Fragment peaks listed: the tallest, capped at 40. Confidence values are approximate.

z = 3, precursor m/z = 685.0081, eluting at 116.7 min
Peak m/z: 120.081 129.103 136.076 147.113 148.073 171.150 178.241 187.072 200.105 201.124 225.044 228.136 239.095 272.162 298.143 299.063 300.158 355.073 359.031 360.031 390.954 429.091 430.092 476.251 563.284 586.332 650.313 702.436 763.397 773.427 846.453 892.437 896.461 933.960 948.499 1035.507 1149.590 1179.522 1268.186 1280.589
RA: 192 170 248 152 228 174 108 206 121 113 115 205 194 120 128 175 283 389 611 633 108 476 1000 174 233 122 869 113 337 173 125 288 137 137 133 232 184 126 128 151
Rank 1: GELFVQVTSAEELSSSNQK (prob. 0.99)
Modifications: none; Molecular formula: C87H141N23O34; Theoretical neutral mass: 2052.0011 Da; Precursor error: +0.7 ppm; Share of listed intensity explained: 36%; Bonds covered: 9 of 18; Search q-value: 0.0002; Protein match: Oligomycin sensitivity conferral protein (atp-3, Q7JNG1); Residues: 152-170; Organism: Caenorhabditis elegans; Residues whose order the peaks leave open: G1-E2, F4-V7, T8-E11, S16-Q18
Labelled peaks: [(147.11, "y1"), (476.25, "y4"), (563.28, "y5"), (650.31, "y6"), (763.40, "y7"), (892.44, "y8"), (1280.59, "y12"), (933.96, "y17 2+"), (187.07, "b2"), (300.16, "b3"), (773.43, "b7"), (129.10, "y1-H2O"), (272.16, "a3"), (120.08, "immonium F")]

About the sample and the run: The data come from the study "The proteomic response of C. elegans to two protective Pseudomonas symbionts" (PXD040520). The analysed material came from Caenorhabditis elegans. Sample conditions: material: whole body; genotype: wild type; treatment: Pseudomonas lurida MYb11; time: 12 h post L4 (young adult); medium: peptone-free medium plates. The protein sample was treated with trypsin for digestion. Spectra from Orbitrap Fusion Lumos, fragmentation method HCD.